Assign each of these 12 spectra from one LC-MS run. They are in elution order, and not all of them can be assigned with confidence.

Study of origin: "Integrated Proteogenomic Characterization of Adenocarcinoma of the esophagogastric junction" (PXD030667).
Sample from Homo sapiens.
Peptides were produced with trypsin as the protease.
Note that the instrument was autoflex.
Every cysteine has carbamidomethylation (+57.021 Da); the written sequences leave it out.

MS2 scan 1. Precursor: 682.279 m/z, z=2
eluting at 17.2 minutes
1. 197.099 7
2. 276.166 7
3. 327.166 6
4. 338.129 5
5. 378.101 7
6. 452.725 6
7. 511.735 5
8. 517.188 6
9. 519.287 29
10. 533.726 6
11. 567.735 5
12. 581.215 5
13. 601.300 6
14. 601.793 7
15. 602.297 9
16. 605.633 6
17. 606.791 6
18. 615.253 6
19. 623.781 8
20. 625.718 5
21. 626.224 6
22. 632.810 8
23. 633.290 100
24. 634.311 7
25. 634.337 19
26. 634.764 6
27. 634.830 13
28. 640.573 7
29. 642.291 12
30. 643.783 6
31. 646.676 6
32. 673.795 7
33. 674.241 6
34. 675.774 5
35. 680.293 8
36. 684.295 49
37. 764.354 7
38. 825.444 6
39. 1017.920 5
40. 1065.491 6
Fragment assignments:
y4	519.287
prec-H3PO4++	633.290
Peptide: M[Oxidation]S[Phospho]GSEKEPQFK
Confidence: very low
Alternatives: M[Oxidation]SGS[Phospho]EKEPQFK, very low
Positional isomers that this scan does not fully resolve.

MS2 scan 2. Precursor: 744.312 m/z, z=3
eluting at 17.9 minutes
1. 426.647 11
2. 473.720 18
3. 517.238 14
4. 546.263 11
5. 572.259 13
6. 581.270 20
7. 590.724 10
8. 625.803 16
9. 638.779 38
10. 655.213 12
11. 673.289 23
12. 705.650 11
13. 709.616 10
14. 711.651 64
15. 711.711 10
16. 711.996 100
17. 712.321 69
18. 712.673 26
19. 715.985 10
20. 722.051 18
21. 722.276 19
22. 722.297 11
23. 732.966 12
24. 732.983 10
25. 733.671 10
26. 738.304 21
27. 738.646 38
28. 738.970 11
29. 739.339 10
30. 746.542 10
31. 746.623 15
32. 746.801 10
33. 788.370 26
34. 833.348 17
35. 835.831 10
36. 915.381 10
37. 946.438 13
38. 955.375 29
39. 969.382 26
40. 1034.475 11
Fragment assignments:
y7	788.370
y8 +S[Phospho]	955.375
y17++	969.382
b7	833.348
b8 +L	946.438
b8++	473.720
b9++ +S	517.238
b10++ +Q	581.270
b11++ +D	638.779
b12++ +S[Phospho]	722.276
y10-H2O++	590.724
b10-H2O++	572.259
b12-H3PO4++	673.289
prec-H3PO4+++	711.651
prec-H2O+++	738.304
prec-NH3+++	738.646
Peptide: RHPPDDDLSQDS[Phospho]PEQEASK
Confidence: fairly high
Mods: phosphorylation on S12; Explained intensity: 47%; Protein's organism: Homo sapiens; Residues the ladder does not order: R1-H2, P3-D7, P13-K19

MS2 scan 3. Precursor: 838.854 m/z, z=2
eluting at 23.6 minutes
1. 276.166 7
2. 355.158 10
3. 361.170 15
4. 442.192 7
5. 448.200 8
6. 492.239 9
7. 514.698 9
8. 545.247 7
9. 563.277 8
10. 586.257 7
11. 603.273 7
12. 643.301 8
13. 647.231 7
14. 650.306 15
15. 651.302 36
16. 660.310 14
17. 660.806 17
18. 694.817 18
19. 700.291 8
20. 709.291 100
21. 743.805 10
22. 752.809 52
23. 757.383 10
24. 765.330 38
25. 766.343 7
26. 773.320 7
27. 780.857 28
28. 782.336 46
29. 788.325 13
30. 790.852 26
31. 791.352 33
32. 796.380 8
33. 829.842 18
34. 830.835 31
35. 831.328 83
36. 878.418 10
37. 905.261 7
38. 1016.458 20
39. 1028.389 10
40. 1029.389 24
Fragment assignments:
y2 +TR	276.166
y4 +TD	492.239
y5 +A	563.277
y6 +S	650.306
y7 +D	765.330
y8 +I	878.418
y13++	709.291
y14++ +S	752.809
y15++ +A	788.325
b6	545.247
y13-H3PO4++	660.310
y13-H2O++	700.291
y14-H2O++	743.805
b11-H3PO4	1016.458
prec-H2O++	829.842
y13-H3PO4++ iso1	660.806
Peptide: TASPSTS[Phospho]SIDSATDTR
Confidence: low
Alternatives: TASPSTSS[Phospho]IDSATDTR, low; TASPST[Phospho]SSIDSATDTR, very low; TASPS[Phospho]TSSIDSATDTR, very low
Positional isomers that this scan does not fully resolve.
Protein's organism: Homo sapiens

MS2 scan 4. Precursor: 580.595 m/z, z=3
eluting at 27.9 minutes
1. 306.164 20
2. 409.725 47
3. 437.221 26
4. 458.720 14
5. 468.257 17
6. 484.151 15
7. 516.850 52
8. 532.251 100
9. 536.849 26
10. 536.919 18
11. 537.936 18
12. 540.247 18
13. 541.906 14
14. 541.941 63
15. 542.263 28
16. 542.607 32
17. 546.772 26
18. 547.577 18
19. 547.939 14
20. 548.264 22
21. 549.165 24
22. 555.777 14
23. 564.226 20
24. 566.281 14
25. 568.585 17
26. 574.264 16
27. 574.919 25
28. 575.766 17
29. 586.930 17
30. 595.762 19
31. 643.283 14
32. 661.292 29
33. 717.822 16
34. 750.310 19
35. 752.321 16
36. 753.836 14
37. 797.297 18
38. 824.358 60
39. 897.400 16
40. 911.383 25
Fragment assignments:
y2 +MR	306.164
y4 +PE	532.251
y5 +E	661.292
y6 +Y	824.358
y7 +S	911.383
y12++	752.321
y13+++ +H	547.577
b8++	458.720
b9++ +Y	540.247
b12++ +EPE	717.822
y5-H2O	643.283
b8-H3PO4++	409.725
b10-H3PO4++	555.777
b10-H2O++	595.762
prec-H3PO4+++	547.939
prec-NH3+++	574.919
Peptide: VHKPS[Phospho]SLSYEPEMR
Confidence: low
Alternatives: VHKPSS[Phospho]LSYEPEMR, very low
Positional isomers that this scan does not fully resolve.
Protein's organism: Homo sapiens

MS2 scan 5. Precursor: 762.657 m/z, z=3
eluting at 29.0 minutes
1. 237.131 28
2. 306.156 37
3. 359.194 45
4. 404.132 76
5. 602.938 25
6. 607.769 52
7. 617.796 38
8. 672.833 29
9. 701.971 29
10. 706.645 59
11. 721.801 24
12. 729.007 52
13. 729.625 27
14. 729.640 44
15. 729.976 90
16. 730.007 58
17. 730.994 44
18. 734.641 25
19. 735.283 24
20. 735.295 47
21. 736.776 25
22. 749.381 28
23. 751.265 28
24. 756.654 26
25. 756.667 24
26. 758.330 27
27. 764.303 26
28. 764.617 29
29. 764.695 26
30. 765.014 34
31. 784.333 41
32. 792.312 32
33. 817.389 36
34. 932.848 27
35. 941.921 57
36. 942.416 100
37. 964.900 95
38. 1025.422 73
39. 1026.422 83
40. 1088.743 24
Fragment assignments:
y3 +PDK	359.194
y7	817.389
y17++	941.921
y18++ +S[Phospho]	1025.422
y19+++ +H	729.640
b2 +VH	237.131
b3 +S[Phospho]	404.132
b13++	735.295
b3-H3PO4	306.156
prec-H3PO4+++	730.007
prec-H2O+++	756.654
y19+++ iso1	729.976
y17++ iso1	942.416
Peptide: VHS[Phospho]PSGAVEECHVSELEPDK
Confidence: low

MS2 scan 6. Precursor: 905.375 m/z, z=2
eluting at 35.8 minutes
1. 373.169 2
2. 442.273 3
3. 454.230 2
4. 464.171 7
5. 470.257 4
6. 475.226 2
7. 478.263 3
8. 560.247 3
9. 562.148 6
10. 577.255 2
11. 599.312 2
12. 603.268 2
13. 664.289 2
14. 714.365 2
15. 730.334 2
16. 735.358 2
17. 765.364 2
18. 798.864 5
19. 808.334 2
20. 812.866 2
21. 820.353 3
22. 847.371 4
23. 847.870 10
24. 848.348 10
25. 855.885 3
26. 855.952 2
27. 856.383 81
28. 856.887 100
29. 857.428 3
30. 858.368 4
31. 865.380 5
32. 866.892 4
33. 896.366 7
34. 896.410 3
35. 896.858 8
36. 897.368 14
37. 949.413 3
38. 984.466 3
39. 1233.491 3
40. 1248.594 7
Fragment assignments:
y11	1233.491
b5	577.255
b6 +S	664.289
y8-H3PO4	820.353
y9-H3PO4	949.413
y15-H3PO4++	812.866
prec-H3PO4++	856.383
prec-H2O++	896.366
prec-NH3++	896.858
prec-H3PO4++ iso1	856.887
prec-NH3++ iso1	897.368
Peptide: SFENVSVES[Phospho]VDSSSEK
Confidence: very low
Alternatives: SFENVSVESVDS[Phospho]SSEK, very low; SFENVSVESVDSS[Phospho]SEK, very low; SFENVSVESVDSSS[Phospho]EK, very low
Positional isomers that this scan does not fully resolve.
Protein's organism: Homo sapiens

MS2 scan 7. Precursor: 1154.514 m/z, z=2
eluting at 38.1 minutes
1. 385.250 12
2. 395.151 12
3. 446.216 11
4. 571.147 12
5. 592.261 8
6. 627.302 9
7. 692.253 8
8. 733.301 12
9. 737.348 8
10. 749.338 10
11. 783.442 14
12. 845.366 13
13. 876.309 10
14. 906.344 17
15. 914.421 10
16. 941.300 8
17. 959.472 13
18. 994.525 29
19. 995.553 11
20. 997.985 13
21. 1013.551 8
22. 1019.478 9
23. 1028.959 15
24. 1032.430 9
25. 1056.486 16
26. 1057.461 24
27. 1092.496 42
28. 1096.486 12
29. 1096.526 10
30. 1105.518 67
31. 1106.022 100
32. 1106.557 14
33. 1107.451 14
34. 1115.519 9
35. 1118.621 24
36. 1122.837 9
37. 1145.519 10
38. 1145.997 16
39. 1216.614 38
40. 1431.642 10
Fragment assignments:
y7	749.338
y9 +PI	959.472
y20++	1028.959
y21++ +G	1057.461
prec-H3PO4++	1105.518
prec-H2O++	1145.519
prec-NH3++	1145.997
prec-H3PO4++ iso1	1106.022
Peptide: HGGPGPGGPEPELS[Phospho]PITEGSEAR
Confidence: low

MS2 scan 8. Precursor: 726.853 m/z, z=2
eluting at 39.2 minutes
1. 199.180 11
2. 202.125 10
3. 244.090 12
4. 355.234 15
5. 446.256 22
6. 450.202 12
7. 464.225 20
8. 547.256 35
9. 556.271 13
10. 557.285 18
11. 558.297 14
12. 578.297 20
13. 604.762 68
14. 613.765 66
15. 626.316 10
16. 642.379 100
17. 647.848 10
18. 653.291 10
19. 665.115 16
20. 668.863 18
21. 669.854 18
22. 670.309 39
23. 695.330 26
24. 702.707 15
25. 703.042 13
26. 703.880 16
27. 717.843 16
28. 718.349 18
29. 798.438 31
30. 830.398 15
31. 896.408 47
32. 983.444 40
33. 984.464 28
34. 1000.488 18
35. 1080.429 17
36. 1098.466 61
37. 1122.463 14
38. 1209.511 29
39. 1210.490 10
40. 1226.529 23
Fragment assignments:
y4	446.256
y6 +PV	642.379
y8 +SS[Phospho]	896.408
y9 +S	983.444
y10 +D	1098.466
y11 +Q	1226.529
y11++	613.765
y12++ +L	670.309
b3 +LLQ	355.234
b5 +DS	557.285
b10	1122.463
y8-H3PO4	798.438
y10-H3PO4	1000.488
y11-NH3	1209.511
y11-H2O++	604.762
b6-H2O	626.316
a2	199.180
prec-H2O++	717.843
prec-NH3++	718.349
int(QD)	244.090
Peptide: LLQDSSS[Phospho]PVDLAK
Confidence: fairly high
Alternatives: LLQDSS[Phospho]SPVDLAK, very low
Positional isomers that this scan does not fully resolve.
Mods: phosphorylation on S7; Explained intensity: 66%; Protein's organism: Homo sapiens; Residues the ladder does not order: S6-S7, P8-V9, L11-K13

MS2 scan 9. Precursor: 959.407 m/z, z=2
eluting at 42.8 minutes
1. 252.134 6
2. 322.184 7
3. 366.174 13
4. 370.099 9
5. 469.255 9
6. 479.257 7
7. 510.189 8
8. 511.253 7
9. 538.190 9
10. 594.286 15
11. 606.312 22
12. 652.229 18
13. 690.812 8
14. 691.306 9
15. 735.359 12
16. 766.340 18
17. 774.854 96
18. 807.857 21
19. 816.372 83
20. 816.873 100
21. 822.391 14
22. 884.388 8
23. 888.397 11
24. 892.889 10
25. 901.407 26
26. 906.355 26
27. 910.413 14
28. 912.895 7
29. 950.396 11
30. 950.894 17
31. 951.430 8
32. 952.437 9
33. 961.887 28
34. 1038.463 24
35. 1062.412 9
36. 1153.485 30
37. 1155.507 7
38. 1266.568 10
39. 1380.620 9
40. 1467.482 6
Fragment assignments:
y2 +FR	322.184
y3 +F	469.255
y4 +H	606.312
y5 +E	735.359
y6 +S	822.391
y7 +E	951.430
y8 +S	1038.463
y9 +D	1153.485
y10 +L	1266.568
y11 +N	1380.620
y11++	690.812
y13++ +PA	774.854
b3 +STT[Phospho]	370.099
b5 +PA	538.190
b6 +N	652.229
y13-NH3++	766.340
y14-H3PO4++	816.372
prec-H3PO4++	910.413
prec-H2O++	950.396
prec-NH3++	950.894
int(PANLD)	511.253
y14-H3PO4++ iso1	816.873
y7 iso1	952.437
Peptide: STT[Phospho]PANLDSESEHFFR
Confidence: fairly high
Mods: phosphorylation on T3; Explained intensity: 71%; Protein's organism: Homo sapiens; Residues the ladder does not order: S1-T3, P4-A5, F15-R16

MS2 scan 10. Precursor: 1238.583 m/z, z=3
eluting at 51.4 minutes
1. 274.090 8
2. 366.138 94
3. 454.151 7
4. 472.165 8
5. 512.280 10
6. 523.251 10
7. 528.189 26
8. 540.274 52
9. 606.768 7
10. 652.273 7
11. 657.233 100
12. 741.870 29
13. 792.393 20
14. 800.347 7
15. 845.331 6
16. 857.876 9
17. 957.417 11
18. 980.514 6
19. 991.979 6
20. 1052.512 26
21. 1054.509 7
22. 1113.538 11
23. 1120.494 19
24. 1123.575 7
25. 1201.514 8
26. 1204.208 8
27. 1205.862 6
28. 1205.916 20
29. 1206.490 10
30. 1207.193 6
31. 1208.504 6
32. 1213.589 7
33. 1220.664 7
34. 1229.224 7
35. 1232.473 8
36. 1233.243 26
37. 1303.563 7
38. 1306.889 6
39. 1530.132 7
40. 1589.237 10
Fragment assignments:
y9	1052.512
y13++	741.870
y14++ +T	792.393
y20++	1113.538
b6	540.274
b12	1123.575
y18-NH3++	991.979
b6-NH3	523.251
a6	512.280
prec-H3PO4+++	1205.916
Peptide: APSANVPQSSAIS[Phospho]PTPEISSETPGYIYSSNFHAVK
Confidence: very low
Alternatives: APSANVPQSSAISPT[Phospho]PEISSETPGYIYSSNFHAVK, very low
Positional isomers that this scan does not fully resolve.

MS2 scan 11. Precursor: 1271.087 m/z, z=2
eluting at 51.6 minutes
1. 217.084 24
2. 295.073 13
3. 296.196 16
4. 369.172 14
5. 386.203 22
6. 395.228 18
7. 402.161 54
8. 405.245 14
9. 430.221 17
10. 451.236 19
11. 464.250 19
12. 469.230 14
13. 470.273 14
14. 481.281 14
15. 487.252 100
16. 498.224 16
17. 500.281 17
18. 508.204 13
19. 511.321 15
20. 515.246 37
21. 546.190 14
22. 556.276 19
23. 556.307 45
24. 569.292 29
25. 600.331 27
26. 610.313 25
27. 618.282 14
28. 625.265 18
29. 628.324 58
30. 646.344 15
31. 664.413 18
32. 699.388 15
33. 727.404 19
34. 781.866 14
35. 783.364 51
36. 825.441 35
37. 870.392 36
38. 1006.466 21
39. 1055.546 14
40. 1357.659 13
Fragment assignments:
y7	783.364
y8 +S	870.392
b2 +TD	217.084
b4 +QG	402.161
b5 +I	515.246
b6 +L	628.324
b7 +V	727.404
b5-NH3	498.224
b6-H2O	610.313
a5	487.252
a6	600.331
Peptide: TDQGILVTNQDACALASSVSS[Phospho]PVK
Confidence: medium
Alternatives: TDQGILVTNQDACALASSVS[Phospho]SPVK, very low
Positional isomers that this scan does not fully resolve.
Protein's organism: Homo sapiens

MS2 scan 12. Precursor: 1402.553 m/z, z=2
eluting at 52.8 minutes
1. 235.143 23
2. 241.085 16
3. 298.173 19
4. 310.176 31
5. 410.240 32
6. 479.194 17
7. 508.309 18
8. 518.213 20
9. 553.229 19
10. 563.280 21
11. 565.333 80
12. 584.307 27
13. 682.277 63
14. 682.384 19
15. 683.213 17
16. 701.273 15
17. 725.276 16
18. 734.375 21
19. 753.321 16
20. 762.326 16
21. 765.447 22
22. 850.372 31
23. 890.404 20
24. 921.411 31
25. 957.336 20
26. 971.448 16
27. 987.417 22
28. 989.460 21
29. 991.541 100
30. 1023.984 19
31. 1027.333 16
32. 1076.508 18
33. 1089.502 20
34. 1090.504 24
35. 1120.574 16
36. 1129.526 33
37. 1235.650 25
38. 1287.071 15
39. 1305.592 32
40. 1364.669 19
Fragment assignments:
y2 +YK	310.176
y4 +VV	508.309
y5 +G	565.333
y7 +SL	765.447
y9 +PE	991.541
y10 +E	1120.574
Peptide: AAYGDLS[Phospho]S[Phospho]EEEEENEPESLGVVYK
Confidence: low
Alternatives: AAY[Phospho]GDLSS[Phospho]EEEEENEPESLGVVYK, very low; AAY[Phospho]GDLS[Phospho]SEEEEENEPESLGVVYK, very low
Positional isomers that this scan does not fully resolve.
Protein's organism: Homo sapiens